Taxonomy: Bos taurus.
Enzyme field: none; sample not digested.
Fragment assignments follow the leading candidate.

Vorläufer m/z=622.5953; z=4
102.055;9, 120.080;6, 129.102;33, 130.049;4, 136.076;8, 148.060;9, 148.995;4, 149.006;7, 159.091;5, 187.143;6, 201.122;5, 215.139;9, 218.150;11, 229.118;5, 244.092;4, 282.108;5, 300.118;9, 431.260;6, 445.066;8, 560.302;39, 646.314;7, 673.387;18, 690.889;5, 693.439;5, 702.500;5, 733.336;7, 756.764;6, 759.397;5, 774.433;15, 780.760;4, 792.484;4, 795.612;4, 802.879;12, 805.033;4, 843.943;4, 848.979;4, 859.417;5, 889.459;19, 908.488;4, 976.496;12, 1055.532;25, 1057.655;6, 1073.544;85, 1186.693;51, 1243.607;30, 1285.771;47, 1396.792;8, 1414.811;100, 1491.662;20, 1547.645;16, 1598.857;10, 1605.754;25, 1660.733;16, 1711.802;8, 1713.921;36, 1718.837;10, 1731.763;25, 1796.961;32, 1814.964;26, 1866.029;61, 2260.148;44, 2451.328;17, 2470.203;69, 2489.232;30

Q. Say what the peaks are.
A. 218.150 y2; 431.260 y4; 560.302 y5; 673.387 y6; 774.433 y7; 889.459 y8; 976.496 y9; 1073.544 y10; 1057.655 b10; 1186.693 b11; 1285.771 b12; 1414.811 b13; 1713.921 b16; 1814.964 b17; 201.122 y2-NH3; 1055.532 y10-H2O; 1396.792 b13-H2O; 1796.961 b17-H2O; 187.143 internal TL-CO; 215.139 internal TL; 229.118 internal EV; 244.092 internal EN; 282.108 internal PSD-H2O; 300.118 internal PSD; 102.055 immonium E

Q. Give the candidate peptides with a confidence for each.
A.
1. KTLTGKTITLEVEPSDTIENVKA, near certain